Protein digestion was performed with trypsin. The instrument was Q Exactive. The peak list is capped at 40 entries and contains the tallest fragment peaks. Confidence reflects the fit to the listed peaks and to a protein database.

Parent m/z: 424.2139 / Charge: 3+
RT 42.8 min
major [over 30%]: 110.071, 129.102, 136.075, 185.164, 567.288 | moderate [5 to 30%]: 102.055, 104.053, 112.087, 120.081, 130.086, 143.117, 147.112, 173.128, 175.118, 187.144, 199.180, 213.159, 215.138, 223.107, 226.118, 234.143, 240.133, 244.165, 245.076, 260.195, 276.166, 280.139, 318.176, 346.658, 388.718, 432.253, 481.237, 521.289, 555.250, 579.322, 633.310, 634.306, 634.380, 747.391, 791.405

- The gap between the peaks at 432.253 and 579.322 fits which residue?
  Delta = 147.069; match: phenylalanine (F) (residue mass 147.068).

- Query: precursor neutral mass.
  1269.620 Da [(m/z − 1.00728) × 3].

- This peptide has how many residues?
  Peptide length = 11 residues.

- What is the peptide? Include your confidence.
  HGERPDFSLGR
Probability correct: 0.99

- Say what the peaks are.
  immonium E = 102.055; immonium H = 110.071; immonium R-NH3 = 112.087; immonium F = 120.081; y1 = 175.118; b5-H2O^2 = 280.139; b6^2 = 346.658; y4 = 432.253; y10^2 = 567.288; y5 = 579.322; y7 = 791.405

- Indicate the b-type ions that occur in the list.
  b6.

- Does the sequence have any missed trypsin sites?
  Zero.

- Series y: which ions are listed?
  y1, y4, y5, y7 and y10.

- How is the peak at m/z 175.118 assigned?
  m/z 175.118 is y1: the last residue (R), charge 1+.